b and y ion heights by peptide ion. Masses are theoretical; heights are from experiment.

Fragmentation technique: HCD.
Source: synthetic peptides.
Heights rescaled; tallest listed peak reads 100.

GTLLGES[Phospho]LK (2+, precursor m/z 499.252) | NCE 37
147.113 100 y1
159.076 29 b2
260.197 55 y2
272.160 17 b3
427.195 7 y3
613.259 68 y5
726.343 34 y6
839.427 12 y7

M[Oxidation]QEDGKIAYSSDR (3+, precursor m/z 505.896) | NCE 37
175.119 33 y1
276.101 12 b2
290.146 4 y2
314.140 1 y5^2+
377.178 14 y3
405.144 6 b3
464.210 58 y4
470.248 2 y8^2+
498.759 4 y9^2+
520.171 4 b4
556.273 3 y10^2+
577.192 3 b5
620.794 3 y11^2+
627.273 71 y5
698.310 100 y6
705.287 3 b6
811.394 37 y7
939.489 2 y8
996.511 3 y9
1111.538 1 y10

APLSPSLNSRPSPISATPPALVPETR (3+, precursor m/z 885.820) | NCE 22
369.213 30 b4
490.282 100 y9^2+
788.428 10 b16^2+
838.952 90 b17^2+
882.504 10 y8
979.557 60 y9
1144.124 70 y22^2+
1187.640 20 y23^2+
1676.897 20 b17

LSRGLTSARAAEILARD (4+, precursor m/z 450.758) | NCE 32
134.045 2 y1
237.637 4 y4^2+
290.146 3 y2
357.224 1 b3
361.183 42 y3
414.246 4 b4
471.778 2 b9^2+
474.267 43 y4
507.296 2 b10^2+
507.788 2 y9^2+
527.330 6 b5
533.969 2 y15^3+
542.815 10 b11^2+
543.307 12 y10^2+
562.980 53 y16^3+
586.823 30 y11^2+
607.336 100 b12^2+
637.347 12 y12^2+
663.878 15 b13^2+
722.399 2 y14^2+
787.431 1 y7
858.468 2 y8

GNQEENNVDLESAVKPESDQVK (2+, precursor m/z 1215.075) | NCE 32
147.113 3 y1
172.072 3 b2
246.181 4 y2
300.130 7 b3
374.240 11 y3
429.173 10 b4
489.267 4 y4
558.215 5 b5
576.299 12 y5
672.258 3 b6
705.341 3 y6
715.380 2 y13^2+
772.894 1 y14^2+
786.301 4 b7
802.394 100 y7
814.382 2 b15^2+
879.449 2 y16^2+
885.370 8 b8
930.489 37 y8
936.471 3 y17^2+
1000.397 4 b9
1000.992 3 y18^2+
1029.557 12 y9
1065.513 3 y19^2+
1100.595 8 y10
1187.627 18 y11
1242.523 2 b11
1316.669 13 y12
1329.555 1 b12
1400.592 1 b13
1429.753 12 y13
1499.661 2 b14
1544.780 17 y14
1643.849 5 y15
1757.892 3 y16
1871.935 2 y17

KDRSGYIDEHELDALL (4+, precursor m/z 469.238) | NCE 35
132.102 100 y1
244.129 2 b2
245.186 6 y2
354.177 5 b6^2+
400.230 2 b3
401.191 7 b10^3+
410.719 3 b7^2+
444.206 20 b11^3+
468.233 6 b8^2+
481.900 6 b12^3+
520.243 65 b13^3+
532.754 7 b9^2+
543.922 6 b14^3+
601.283 31 b10^2+
665.805 45 b11^2+
707.347 6 b6
722.347 13 b12^2+
779.860 80 b13^2+
815.379 29 b14^2+
820.431 3 b7
935.458 12 b8
1064.501 8 b9